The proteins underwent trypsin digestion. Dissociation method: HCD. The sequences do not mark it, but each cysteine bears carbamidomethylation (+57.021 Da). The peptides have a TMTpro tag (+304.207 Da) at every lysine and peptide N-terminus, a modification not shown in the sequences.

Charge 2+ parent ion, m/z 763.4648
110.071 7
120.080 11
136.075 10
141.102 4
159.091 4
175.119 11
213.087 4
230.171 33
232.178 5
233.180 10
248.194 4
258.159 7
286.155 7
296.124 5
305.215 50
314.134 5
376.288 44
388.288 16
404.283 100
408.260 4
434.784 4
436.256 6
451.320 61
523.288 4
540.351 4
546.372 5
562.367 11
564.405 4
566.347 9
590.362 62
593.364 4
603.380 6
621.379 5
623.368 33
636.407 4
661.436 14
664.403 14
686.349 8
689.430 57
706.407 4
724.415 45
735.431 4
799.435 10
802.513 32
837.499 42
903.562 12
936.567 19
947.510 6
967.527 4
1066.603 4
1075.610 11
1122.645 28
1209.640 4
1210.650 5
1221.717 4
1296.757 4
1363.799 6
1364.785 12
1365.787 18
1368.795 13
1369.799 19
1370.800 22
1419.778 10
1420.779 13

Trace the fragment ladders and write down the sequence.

The precursor, m/z 763.4648 with charge state 2+, has neutral mass 1524.915 Da.

The y ladder begins at 19.018 (water plus a proton) and is read from the C-terminus:
y1 451.320: +432.302 = K(+304.21)
y2 566.347: +115.027 = D
y3 623.368: +57.021 = G
y4 724.415: +101.047 = T
y5 837.499: +113.084 = L/I
y6 936.567: +99.068 = V
y7 1122.645: +186.078 = W
The gap from the last y ion to the whole peptide (MH+) is 403.28, which corresponds to V with the terminal +304.21

b-ion series, N-terminus onward, starting at 1.007 (a proton):
b1 404.283: +403.276 = V with the terminal +304.21
b2 590.362: +186.079 = W
b3 689.430: +99.068 = V
b4 802.513: +113.083 = L/I
b5 903.562: +101.049 = T
b7 1075.610: +172.048 = a gap consistent with D + G
Interval from the last b ion to the full peptide (MH+ less H2O): 432.30 = K(+304.21)

Peptide matched to the spectrum: VWVLTGDK, computed mass 1524.916 Da. The mass differences alone cannot distinguish L from I.

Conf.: 99%
Fragment matches: b1 (404.283); b2 (590.362); y1 (451.320); b3 (689.430); whole tag (305.215); y4 (724.415); a1 (376.288); y5 (837.499); y3 (623.368); b4 (802.513); y7 (1122.645); y6 (936.567); a3 (661.436); b5 (903.562); b7 (1075.610); a2 (562.367); y2 (566.347); int. WV (286.155); int. WV-CO (258.159); Imm-W (159.091); y4-H2O (706.407)